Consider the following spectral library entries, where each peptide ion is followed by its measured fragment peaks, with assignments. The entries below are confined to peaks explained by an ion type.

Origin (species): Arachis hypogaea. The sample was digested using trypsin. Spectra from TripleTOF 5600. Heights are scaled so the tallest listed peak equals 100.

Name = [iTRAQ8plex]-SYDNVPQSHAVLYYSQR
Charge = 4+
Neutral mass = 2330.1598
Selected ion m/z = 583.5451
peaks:
110.072 <61> = immonium H
136.077 <100> = immonium Y
175.122 <34> = y1+
225.101 <30> = internal SH
226.118 <25> = internal PQ
296.140 <20> = internal SHA
392.243 <30> = b1+
553.284 <29> = y4+
670.332 <54> = b3+
716.342 <33> = y5+
784.385 <66> = b4+
829.423 <46> = y6+
883.453 <16> = b5+
928.497 <20> = y7+
999.518 <47> = y8+
1223.605 <24> = y10+
1448.724 <23> = y12+
Certainty: 99%

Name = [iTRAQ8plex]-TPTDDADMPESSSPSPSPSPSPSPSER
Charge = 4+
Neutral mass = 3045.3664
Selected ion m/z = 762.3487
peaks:
167.082 <19> = internal SP-H2O
185.092 <53> = internal SP
199.108 <13> = internal PT
227.103 <25> = internal PE
314.135 <26> = internal PTD
406.254 <72> = b1+
488.237 <19> = y4+
575.276 <15> = y5+
672.332 <88> = y6+
759.349 <12> = y7+
856.418 <100> = y8+
943.441 <18> = y9+
948.427 <12> = y19++
1020.481 <89> = b7+
1040.485 <47> = y10+
1151.507 <42> = b8+
1224.591 <16> = y12+
1311.618 <11> = y13+
1408.679 <12> = y14+
Certainty: 99%

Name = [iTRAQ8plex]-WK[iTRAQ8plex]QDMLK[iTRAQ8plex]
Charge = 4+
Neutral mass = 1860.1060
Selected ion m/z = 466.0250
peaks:
159.091 <47> = immonium W
451.317 <100> = y1+
462.302 <33> = b2++
491.285 <18> = b1+
564.401 <26> = y2+
575.337 <10> = b4-NH3++
583.840 <45> = b4++
1297.725 <13> = b5+
Certainty: 99%

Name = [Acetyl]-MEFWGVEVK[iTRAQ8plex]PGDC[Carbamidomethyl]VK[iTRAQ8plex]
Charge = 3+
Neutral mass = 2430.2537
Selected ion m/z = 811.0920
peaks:
146.064 <20> = a1+
159.091 <20> = immonium W
174.060 <34> = b1+
303.107 <69> = b2+
305.211 <36> = tag ion
450.171 <52> = b3+
451.316 <100> = y1+
693.258 <18> = b5+
792.335 <19> = b6+
820.459 <25> = y9++
979.517 <96> = y6+
1411.814 <41> = y7+
1510.873 <20> = y8+
Certainty: 99%